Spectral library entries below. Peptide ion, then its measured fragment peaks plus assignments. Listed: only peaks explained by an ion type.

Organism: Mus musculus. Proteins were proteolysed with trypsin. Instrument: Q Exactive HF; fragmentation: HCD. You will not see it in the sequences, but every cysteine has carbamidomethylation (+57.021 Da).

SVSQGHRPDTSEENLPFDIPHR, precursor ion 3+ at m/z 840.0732
881.4620=100 = y7|522.3141=79 = y4|409.2321=51 = y3|175.1187=44 = y1|762.8380=35 = b14^2
187.1073=33 = b2|637.3426=26 = y5|360.1552=24 = int. PFD|392.2012=23 = y3-NH3|641.3013=21 = b12^2
784.4088=21 = y6|705.8215=9 = b13^2|752.3811=9 = b7|754.3315=8 = b14-NH3^2|441.2314=8 = y7^2
213.0856=8 = int. PD|235.1207=6 = int. PH|216.0981=5 = int. SQ
Estimated probability: 99%